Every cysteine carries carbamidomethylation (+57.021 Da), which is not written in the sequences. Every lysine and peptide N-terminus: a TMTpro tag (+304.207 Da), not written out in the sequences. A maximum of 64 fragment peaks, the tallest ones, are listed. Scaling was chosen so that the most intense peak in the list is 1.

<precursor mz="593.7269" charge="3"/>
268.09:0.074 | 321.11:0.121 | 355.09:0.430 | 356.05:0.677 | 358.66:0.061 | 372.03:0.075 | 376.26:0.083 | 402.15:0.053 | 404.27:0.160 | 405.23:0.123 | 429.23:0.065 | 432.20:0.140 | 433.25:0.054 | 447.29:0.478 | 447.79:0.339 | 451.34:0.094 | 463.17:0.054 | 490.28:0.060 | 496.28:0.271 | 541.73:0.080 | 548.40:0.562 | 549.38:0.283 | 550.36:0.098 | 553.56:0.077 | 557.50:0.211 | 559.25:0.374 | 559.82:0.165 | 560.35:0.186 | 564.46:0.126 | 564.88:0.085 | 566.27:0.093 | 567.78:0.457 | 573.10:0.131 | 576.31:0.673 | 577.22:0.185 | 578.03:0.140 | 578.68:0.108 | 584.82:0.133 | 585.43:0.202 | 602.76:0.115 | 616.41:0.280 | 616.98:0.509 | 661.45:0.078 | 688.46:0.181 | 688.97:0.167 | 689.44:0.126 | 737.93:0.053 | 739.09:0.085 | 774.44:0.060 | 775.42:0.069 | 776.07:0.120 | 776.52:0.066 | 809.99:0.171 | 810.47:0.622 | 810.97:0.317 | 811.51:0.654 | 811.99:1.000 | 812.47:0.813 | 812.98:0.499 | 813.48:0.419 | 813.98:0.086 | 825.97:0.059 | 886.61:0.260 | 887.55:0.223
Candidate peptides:
#1 VGKPQLPK | very likely, 90%
Theoretical neutral mass: 1778.1600 Da; Precursor mass error: -0.6 ppm; Matched intensity: 18%; Bonds covered: 6 of 7; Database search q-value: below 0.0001; Protein: histidine kinase (KY5_7160, A0A291QKT2); Species: Streptomyces formicae
Peaks accounted for: 376.26 -> a1; 404.27 -> b1; 447.29 -> b3^2+; 451.34 -> y1; 496.28 -> b4^2+; 548.40 -> y2; 559.82 -> b5^2+; 616.41 -> b6^2+; 661.45 -> y3; 688.46 -> y7^2+; 886.61 -> y5

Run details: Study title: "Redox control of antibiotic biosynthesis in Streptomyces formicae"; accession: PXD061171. The sample material stems from Streptomyces formicae. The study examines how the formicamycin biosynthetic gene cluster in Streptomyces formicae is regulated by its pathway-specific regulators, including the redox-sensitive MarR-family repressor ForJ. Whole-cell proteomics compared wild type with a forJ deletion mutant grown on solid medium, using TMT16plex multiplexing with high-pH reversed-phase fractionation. Recorded for this sample: material: whole-cell biomass; medium: SFM agar; time: 5 days growth. The proteins were cleaved with trypsin. Mass spectrometer Orbitrap Eclipse, fragmentation CID. Fragment m/z values are accurate only to about 0.5.